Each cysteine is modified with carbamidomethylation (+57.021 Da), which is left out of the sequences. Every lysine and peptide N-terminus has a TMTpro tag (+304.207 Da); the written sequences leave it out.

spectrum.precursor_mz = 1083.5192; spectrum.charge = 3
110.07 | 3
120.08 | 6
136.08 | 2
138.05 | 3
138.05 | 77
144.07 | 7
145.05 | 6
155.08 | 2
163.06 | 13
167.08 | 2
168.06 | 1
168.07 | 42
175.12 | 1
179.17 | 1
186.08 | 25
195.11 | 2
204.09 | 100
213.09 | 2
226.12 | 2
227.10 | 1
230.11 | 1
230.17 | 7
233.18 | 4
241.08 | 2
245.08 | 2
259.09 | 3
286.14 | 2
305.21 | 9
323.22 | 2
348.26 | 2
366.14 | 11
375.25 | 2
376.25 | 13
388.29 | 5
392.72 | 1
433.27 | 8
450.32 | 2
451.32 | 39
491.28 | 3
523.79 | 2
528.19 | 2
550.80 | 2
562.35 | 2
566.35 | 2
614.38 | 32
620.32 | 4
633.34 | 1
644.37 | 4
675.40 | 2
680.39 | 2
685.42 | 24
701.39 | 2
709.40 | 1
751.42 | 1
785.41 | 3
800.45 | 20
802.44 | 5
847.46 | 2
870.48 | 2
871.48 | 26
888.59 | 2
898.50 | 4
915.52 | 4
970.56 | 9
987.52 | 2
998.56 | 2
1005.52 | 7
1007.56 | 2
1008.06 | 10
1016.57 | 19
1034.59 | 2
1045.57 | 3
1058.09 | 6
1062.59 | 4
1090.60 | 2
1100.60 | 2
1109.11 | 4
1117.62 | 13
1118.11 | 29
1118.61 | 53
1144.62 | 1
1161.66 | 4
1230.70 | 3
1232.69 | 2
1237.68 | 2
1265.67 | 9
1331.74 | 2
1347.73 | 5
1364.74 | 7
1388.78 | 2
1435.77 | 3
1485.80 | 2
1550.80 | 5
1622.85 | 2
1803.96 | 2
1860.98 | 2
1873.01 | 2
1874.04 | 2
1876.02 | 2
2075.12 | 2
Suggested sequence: AGPN(+1216.42)GTLFVADAYK
Confidence: probable
Molecular formula: C127[13C]14H224N20[15N]4O61
Share of listed intensity explained: 79%
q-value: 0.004
Protein match: Adipocyte plasma membrane-associated protein (APMAP, Q9HDC9)
Position in protein: 157-170
Neutral mass: 3247.536 Da
Matched peaks: immonium F = 120.08, immonium Y = 136.08, oxonium HexNAc fragment = 138.05, oxonium HexNAc fragment = 144.07, GP internal = 155.08, oxonium HexNAc-2H2O = 168.07, oxonium HexNAc-H2O = 186.08, oxonium HexNAc = 204.09, VAD internal = 286.14, intact tag = 305.21, a1 = 348.26, oxonium HexHexNAc = 366.14, b1 = 376.25, b2 = 433.27, y1 = 451.32, oxonium Hex2HexNAc = 528.19, y7-NH3^2 = 550.80, y2 = 614.38, b4 = 644.37, y3 = 685.42, b5 = 701.39, b6-NH3 = 785.41, y4 = 800.45, b6 = 802.44, y5 = 871.48, b7-NH3 = 898.50, b7 = 915.52, y6 = 970.56, Y0^2 = 1016.57, a8 = 1034.59, b8-NH3 = 1045.57, b8 = 1062.59, y7-NH3 = 1100.60, y7 = 1117.62, Y1^2 = 1118.11, Y1^2 isotope = 1118.61, b9-NH3 = 1144.62, b9 = 1161.66, y8 = 1230.70, b10 = 1232.69, y9 = 1331.74, b11 = 1347.73, y10 = 1388.78, y11-NH3 = 1485.80

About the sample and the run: Taxonomy: Homo sapiens. Conditions of this sample: strain: HEC-50B; material: cells; time: 12 days culture; extract: phosphopeptides (Fe-NTA enrichment); mixed conditions: wild type and MAPK14 knockout, 2D monolayer and 3D spheroid; fraction: 1. The digesting enzyme was trypsin. Acquisition details: instrument Orbitrap Exploris 480, fragmentation HCD.